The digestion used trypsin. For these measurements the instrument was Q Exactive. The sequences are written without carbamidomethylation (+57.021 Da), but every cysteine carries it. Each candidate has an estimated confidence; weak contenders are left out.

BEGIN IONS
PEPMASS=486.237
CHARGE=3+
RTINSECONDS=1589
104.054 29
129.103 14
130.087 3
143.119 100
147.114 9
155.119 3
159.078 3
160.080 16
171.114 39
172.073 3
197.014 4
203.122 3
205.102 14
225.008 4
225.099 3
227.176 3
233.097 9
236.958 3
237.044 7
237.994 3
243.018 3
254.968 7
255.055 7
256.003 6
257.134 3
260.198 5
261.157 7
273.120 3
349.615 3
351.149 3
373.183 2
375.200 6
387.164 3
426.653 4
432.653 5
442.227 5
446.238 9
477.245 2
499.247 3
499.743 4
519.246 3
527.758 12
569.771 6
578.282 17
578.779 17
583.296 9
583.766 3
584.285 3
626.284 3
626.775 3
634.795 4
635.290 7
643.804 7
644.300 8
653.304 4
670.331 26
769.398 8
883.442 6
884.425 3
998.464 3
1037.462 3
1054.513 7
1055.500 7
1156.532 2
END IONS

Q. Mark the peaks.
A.
a2 143.119
b2 171.114
M immonium 104.054
y6 670.331
y11 2+ 13C 578.779
y11 2+ 578.282
y1-H2O 129.103
internal MT-CO 205.102
y10 2+ 527.758
internal MT 233.097
y5 583.296
y1 147.114
y4 446.238
y12 2+ 13C 644.300
y7 769.398
y10 1054.513
y2 261.157
y12-NH3 2+ 635.290
y12 2+ 643.804
y3 375.200
y11-NH3 2+ 569.771
y8 883.442
y8 2+ 442.227
y6-NH3 653.304
y12-H2O 2+ 634.795
y10-NH3 2+ 519.246
y1-NH3 130.087
internal SH 225.099
internal TG 159.078
internal TGN 273.120
internal TGNN 387.164
internal GN 172.073
y9 2+ 499.247

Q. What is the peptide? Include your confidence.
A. AVMTGNNVSHANNK (near certain)

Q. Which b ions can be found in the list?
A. b2.